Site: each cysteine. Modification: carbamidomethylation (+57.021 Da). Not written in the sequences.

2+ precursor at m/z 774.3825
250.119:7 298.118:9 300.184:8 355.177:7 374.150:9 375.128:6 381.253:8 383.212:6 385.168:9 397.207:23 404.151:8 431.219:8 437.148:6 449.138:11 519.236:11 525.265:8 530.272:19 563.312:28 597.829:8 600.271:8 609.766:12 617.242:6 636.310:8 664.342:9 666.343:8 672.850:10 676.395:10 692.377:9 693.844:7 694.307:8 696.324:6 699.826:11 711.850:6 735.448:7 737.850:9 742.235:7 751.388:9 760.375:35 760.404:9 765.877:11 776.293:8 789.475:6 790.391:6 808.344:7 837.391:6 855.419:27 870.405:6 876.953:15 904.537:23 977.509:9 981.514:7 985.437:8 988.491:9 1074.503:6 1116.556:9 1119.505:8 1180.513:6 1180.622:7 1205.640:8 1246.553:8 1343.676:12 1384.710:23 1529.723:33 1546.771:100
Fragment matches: y5 = 563.312 | y6 = 676.395 | y7 = 789.475 | y10 = 1180.622 | y11 = 1343.676 | b8 = 985.437 | b6-NH3 = 742.235
First choice: GM[Oxidation]YNYNLLSSLTR (fairly high, 90%)
Modified residues: oxidation on M2
Molecular formula: C67H106N18O22S
Mass error: +3.5 ppm
Intensity explained: 10%
Bond coverage: 5 of 12
Observed mass: 1546.750 Da

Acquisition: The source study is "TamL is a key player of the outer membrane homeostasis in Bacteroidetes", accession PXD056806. Sample origin: Flavobacterium johnsoniae. Sample conditions: medium: CYE medium. Proteolysis was carried out with trypsin. Instrument of acquisition: timsTOF Pro.